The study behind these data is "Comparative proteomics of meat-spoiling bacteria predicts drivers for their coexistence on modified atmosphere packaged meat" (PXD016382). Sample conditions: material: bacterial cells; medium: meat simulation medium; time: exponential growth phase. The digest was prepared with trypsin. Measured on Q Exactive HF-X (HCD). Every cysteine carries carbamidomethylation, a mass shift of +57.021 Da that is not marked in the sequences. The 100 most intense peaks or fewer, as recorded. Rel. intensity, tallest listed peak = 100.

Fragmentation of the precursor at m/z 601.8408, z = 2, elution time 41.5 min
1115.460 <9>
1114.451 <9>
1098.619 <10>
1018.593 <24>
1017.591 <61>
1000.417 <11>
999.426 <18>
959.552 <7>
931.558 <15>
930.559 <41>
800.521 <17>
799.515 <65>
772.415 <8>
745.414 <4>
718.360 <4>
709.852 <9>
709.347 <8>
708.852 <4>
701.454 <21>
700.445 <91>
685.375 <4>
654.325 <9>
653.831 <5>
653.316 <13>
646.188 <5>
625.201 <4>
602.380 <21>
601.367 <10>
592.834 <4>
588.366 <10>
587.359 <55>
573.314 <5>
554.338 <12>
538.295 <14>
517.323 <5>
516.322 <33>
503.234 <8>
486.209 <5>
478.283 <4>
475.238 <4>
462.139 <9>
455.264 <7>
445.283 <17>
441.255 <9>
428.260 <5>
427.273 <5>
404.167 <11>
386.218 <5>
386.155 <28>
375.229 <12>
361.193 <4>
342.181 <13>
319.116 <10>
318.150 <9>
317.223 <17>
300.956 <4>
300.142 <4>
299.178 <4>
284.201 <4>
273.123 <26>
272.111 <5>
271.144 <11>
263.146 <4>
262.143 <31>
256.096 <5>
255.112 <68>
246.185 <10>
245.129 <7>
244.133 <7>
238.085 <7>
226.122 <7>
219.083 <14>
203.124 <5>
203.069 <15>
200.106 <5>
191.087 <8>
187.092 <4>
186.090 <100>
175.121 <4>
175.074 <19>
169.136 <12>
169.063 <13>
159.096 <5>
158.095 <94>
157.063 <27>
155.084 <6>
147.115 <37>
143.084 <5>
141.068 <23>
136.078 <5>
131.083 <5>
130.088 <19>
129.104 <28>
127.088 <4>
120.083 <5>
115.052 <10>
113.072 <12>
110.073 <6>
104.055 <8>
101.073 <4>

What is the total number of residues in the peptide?
It contains 12 residues.

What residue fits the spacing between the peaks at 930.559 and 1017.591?
Delta = 87.032; match: serine (S) (residue mass 87.032).

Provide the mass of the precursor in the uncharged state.
The value is 1201.667 Da, the product of (m/z − 1.00728) and 2.

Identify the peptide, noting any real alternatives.
NASMVLAAQAVK
Match probability: 99%

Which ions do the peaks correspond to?
b2	186.090
a2	158.095
y7	700.445
b3-H2O	255.112
y8	799.515
y10	1017.591
y6	587.359
y9	930.559
y1	147.115
y5	516.322
y1-H2O	129.104
b4-H2O	386.155
b3	273.123
y10+i	1018.593
y7+i	701.454
y1-NH3	130.088
y8+i	800.521
y4	445.283
y3	317.223
y9+i	931.558
int SM	219.083
int AAQA	342.181
b2-NH3	169.063
b4	404.167
int AAQ	271.144
y6+i	588.366
y2	246.185
int SMV	318.150
b5	503.234
int SM-CO	191.087
imm. M	104.055
a3	245.129
a2+i	159.096
b5-NH3	486.209
int AA	143.084
y4-NH3	428.260
y5+i	517.323
b3-NH3	256.096
int AQ	200.106
y4-H2O	427.273
imm. Q	101.073
int VLA	284.201
int QAV	299.178
int SMV-H2O	300.142
b2+i	187.092
parent-H2O(2+)	592.834
a5	475.238

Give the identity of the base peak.
m/z 186.090 is due to b2, that is, the first 2 residues (NA), charge 1+.

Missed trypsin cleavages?
Zero missed sites.

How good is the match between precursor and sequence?
Theory gives m/z 601.8317; the error is then +15.1 ppm.

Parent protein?
Phosphate acyltransferase (plsX, A0AAW8R9F9, Carnobacterium divergens), residues 76 to 87.